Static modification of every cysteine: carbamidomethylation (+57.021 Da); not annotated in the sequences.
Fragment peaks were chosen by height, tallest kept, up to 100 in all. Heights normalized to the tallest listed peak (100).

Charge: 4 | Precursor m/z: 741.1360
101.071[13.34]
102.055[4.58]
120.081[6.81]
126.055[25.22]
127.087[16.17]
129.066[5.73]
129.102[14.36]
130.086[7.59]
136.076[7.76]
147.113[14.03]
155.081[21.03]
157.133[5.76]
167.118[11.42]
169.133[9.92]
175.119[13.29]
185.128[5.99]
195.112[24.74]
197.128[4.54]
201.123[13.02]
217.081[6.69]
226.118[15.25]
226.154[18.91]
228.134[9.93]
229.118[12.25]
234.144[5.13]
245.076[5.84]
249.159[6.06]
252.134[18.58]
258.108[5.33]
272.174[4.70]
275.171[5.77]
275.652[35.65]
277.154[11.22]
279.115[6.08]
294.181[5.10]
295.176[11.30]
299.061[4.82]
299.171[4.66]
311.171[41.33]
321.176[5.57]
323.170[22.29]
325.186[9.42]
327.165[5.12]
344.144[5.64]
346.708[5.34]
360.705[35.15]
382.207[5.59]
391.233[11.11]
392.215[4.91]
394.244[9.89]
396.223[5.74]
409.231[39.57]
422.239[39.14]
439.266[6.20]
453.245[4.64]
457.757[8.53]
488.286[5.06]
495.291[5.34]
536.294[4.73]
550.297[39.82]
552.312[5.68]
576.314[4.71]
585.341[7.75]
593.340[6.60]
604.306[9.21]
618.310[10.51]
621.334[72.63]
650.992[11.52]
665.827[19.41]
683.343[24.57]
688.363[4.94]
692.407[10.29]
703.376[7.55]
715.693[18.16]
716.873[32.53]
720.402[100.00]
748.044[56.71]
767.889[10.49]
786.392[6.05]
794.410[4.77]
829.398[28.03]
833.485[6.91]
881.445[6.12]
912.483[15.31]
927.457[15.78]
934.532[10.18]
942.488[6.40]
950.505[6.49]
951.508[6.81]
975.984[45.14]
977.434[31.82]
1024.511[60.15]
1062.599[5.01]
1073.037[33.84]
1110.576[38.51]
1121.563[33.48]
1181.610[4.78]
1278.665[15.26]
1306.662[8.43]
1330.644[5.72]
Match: PAGPVQAVPPPPPVPTEPKQPTEEEASSK, probability 99%
Mods: none
Molecular formula: C132H209N33O44
Fragment ions: 147.113 is y_1, 234.144 is y_2, 321.176 is y_3, 392.215 is y_4, 977.434 is y_9, 1330.644 is y_12, 665.827 is y_12 2+, 829.398 is y_15 2+, 927.457 is y_17 2+, 975.984 is y_18 2+, 650.992 is y_18 3+, 1024.511 is y_19 2+, 683.343 is y_19 3+, 1073.037 is y_20 2+, 715.693 is y_20 3+, 1121.563 is y_21 2+, 748.044 is y_21 3+, 716.873 is y_28 4+, 226.118 is b_3, 323.170 is b_4, 422.239 is b_5, 550.297 is b_6, 621.334 is b_7, 720.402 is b_8, 129.102 is y_1-H2O, 130.086 is y_1-NH3, 604.306 is b_7-NH3, 703.376 is b_8-NH3, 295.176 is a_4, 394.244 is a_5, 593.340 is a_7, 692.407 is a_8, 127.087 is internal-GP-CO, 129.066 is internal-AG, 155.081 is internal-GP, 167.118 is internal-PP-CO, 169.133 is internal-PV-CO, 195.112 is internal-PP, 197.128 is internal-PV, 226.154 is internal-PK, 228.134 is internal-VQ, 294.181 is internal-VPP, 299.171 is internal-VQA, 325.186 is internal-PVQ, 327.165 is internal-QPT, 382.207 is internal-GPVQ, 391.233 is internal-VPPP, 396.223 is internal-PVQA, 488.286 is internal-PPPPV, 495.291 is internal-PVQAV, 552.312 is internal-PKQPT, 585.341 is internal-PPPPPV, 101.071 is imm. Q, 102.055 is imm. E

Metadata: Species of origin: Homo sapiens. Recorded for this sample: method: strong cation exchange fractionation; extract: strong cation exchange peptide fraction; fraction: SCX fraction 3. Proteins were cut into peptides with trypsin. Fragmentation was done with HCD.